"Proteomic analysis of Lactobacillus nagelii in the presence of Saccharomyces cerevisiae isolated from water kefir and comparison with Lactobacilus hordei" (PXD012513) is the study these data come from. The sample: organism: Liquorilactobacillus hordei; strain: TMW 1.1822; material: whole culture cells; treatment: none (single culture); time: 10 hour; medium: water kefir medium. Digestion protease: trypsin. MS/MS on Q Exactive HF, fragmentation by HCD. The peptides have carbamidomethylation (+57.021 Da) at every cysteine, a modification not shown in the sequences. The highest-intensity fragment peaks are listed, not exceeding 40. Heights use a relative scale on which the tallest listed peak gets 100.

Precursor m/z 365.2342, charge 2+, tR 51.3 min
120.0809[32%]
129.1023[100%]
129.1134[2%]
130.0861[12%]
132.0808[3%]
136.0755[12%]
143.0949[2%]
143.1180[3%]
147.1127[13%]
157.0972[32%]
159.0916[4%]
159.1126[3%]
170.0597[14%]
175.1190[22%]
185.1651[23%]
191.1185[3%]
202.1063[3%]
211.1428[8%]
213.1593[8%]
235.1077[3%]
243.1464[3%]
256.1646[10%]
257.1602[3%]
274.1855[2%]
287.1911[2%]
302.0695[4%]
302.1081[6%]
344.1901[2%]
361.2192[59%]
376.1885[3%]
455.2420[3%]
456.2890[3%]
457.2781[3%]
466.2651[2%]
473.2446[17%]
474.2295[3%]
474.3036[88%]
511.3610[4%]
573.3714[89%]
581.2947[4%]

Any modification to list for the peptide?
Negative.

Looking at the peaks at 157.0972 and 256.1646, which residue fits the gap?
The residue matching the gap of 99.0674 is valine (V), residue mass 99.0684.

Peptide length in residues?
7 residues long.

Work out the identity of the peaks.
175.1190 [y1 +R] | 274.1855 [y2 +V] | 361.2192 [y3 +S] | 474.3036 [y4 +L] | 573.3714 [y5 +V] | 287.1911 [y5++] | 157.0972 [b2 +GV] | 256.1646 [b3 +V] | 257.1602 [y2-NH3] | 344.1901 [y3-NH3] | 457.2781 [y4-NH3] | 129.1023 [a2] | 185.1651 [int VL-CO] | 213.1593 [int VL] | 129.1134 [R immonium]

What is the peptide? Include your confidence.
{"GVVLSVR": "almost certain"}

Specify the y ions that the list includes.
y1, y2, y3, y4 and y5.